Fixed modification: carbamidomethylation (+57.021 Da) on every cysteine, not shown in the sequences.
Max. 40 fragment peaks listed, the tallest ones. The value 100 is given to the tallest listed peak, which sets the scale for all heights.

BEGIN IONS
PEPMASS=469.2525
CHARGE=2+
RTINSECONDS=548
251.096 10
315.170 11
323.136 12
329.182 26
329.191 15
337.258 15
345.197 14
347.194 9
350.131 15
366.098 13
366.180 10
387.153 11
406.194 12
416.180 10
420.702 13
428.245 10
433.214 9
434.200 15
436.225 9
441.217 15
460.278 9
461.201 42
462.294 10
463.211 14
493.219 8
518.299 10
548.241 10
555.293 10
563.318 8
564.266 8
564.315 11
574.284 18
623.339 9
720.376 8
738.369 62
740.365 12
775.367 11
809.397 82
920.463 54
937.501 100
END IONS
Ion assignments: 347.194: y3 +EAK; 460.278: y4 +I; 623.339: y5 +Y; 738.369: y6 +D; 809.397: y7 +A; 315.170: b3 +KAD; 329.182: y3-H2O; 461.201: b4-NH3; 574.284: b5-NH3; 937.501: precursor
Assignment: KADYIEAK (confidence 99%)
PTMs: none
Chemical formula: C42H68N10O14
Mass error: -1.3 ppm
Cleavages seen: 5 of 7
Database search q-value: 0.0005

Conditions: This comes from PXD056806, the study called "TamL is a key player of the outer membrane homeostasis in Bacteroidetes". The sample material stems from Flavobacterium johnsoniae. Sample conditions: medium: CYE medium. The proteins underwent trypsin digestion. The measurements were made on timsTOF Pro.